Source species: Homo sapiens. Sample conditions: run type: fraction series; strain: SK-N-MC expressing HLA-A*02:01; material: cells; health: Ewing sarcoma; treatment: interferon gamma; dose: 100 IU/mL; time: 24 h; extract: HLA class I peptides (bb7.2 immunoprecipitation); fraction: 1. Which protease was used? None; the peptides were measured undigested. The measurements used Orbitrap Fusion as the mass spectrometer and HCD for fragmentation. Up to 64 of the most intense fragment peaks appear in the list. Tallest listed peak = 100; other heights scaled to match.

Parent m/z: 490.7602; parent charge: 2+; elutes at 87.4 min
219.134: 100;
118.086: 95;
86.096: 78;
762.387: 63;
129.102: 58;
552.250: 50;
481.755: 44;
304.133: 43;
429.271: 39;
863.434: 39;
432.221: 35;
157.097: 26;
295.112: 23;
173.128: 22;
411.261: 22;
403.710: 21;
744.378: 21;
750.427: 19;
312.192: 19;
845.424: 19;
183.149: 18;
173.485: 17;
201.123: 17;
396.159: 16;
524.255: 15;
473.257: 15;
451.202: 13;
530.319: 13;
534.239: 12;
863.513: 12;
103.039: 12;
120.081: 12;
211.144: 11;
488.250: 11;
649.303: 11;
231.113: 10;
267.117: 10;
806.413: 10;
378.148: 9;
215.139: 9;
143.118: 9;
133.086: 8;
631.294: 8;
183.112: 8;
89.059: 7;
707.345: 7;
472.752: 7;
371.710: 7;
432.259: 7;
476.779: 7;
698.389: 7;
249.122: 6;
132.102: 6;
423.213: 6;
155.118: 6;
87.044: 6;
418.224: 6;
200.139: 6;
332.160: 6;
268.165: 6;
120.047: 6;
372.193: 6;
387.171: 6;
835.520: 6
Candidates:
1. GVM(+15.99)FTPLTV (prob. 0.99)
Error: +1.0 ppm
Cleavages seen: 7 of 8
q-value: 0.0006
Protein match: Eukaryotic translation initiation factor 3 subunit F (EIF3F, O00303)
Protein positions: 229-237
Taxon: Homo sapiens
Neutral mass: 979.506 Da
Peak labels:
219.134: 100 <y_2>;
118.086: 95 <y_1>;
86.096: 78 <imm(L/I)>;
762.387: 63 <b_7>;
129.102: 58 <a_2>;
552.250: 50 <b_5>;
481.755: 44 <precursor-H2O++>;
304.133: 43 <b_3>;
429.271: 39 <y_4>;
863.434: 39 <b_8>;
432.221: 35 <?>;
157.097: 26 <b_2>;
295.112: 23 <int(M(+15.99)F)>;
173.128: 22 <?>;
411.261: 22 <y_4-H2O>;
403.710: 21 <?>;
744.378: 21 <b_7-H2O>;
750.427: 19 <?>;
312.192: 19 <int(TPL)>;
845.424: 19 <b_8-H2O>;
183.149: 18 <int(PL-CO)>;
173.485: 17 <?>;
201.123: 17 <y_2-H2O>;
396.159: 16 <int(M(+15.99)FT)>;
524.255: 15 <a_5>;
473.257: 15 <?>;
451.202: 13 <b_4>;
530.319: 13 <y_5>;
534.239: 12 <b_5-H2O>;
863.513: 12 <?>;
103.039: 12 <?>;
120.081: 12 <imm(F)>;
211.144: 11 <int(PL)>;
488.250: 11 <b_5-CH4SO>;
649.303: 11 <b_6>;
231.113: 10 <int(FT-H2O)>;
267.117: 10 <int(M(+15.99)F-CO)>;
806.413: 10 <y_7-H2O>;
378.148: 9 <int(M(+15.99)FT-H2O)>;
215.139: 9 <int(LT)>;
143.118: 9 <?>;
133.086: 8 <?>;
631.294: 8 <b_6-H2O>;
183.112: 8 <?>;
89.059: 7 <?>;
707.345: 7 <?>;
472.752: 7 <?>;
371.710: 7 <?>;
432.259: 7 <?>;
476.779: 7 <?>;
698.389: 7 <b_7-CH4SO>;
249.122: 6 <int(FT)>;
132.102: 6 <?>;
423.213: 6 <?>;
155.118: 6 <?>;
87.044: 6 <?>;
418.224: 6 <?>;
200.139: 6 <?>;
332.160: 6 <?>;
268.165: 6 <?>;
120.047: 6 <?>;
372.193: 6 <?>;
387.171: 6 <?>;
835.520: 6 <?>